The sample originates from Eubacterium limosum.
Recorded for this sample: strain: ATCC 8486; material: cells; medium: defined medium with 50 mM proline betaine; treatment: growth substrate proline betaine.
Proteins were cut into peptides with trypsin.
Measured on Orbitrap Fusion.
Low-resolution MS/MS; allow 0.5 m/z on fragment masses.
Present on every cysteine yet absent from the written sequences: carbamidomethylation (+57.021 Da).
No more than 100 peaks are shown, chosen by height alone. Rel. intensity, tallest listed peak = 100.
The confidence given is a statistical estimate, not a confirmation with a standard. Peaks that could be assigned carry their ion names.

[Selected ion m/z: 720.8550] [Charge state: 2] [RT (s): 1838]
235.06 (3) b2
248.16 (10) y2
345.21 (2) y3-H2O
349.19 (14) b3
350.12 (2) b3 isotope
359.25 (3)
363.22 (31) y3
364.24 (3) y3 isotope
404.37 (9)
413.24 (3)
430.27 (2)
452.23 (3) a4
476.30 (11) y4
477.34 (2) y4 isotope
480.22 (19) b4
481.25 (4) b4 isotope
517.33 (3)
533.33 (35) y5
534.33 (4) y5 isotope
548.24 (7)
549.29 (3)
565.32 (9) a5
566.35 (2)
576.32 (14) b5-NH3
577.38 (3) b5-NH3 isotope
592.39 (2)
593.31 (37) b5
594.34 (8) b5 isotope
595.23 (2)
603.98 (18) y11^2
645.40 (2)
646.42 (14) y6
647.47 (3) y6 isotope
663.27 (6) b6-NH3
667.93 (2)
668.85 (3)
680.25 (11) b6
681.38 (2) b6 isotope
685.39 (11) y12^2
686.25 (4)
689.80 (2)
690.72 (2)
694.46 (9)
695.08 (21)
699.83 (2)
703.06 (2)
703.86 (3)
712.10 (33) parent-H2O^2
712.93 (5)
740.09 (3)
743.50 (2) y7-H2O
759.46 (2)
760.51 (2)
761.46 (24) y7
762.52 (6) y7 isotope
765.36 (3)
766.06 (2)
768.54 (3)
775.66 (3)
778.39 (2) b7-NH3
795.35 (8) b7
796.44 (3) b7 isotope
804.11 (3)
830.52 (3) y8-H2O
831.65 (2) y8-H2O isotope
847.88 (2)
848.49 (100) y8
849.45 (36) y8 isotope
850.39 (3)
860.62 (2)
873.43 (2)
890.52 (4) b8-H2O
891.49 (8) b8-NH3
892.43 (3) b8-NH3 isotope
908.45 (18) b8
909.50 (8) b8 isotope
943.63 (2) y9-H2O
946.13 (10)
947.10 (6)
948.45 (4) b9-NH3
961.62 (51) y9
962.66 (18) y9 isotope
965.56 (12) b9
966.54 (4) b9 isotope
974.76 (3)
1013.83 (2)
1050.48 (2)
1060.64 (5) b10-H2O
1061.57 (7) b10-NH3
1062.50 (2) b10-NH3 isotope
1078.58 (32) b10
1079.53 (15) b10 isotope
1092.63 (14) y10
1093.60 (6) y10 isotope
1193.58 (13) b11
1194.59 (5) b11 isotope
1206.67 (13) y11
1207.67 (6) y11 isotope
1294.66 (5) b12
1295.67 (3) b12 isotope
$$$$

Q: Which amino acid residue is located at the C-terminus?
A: It is lysine (K).

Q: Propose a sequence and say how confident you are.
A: AYNMISDLGIDTK
Certainty: 0.99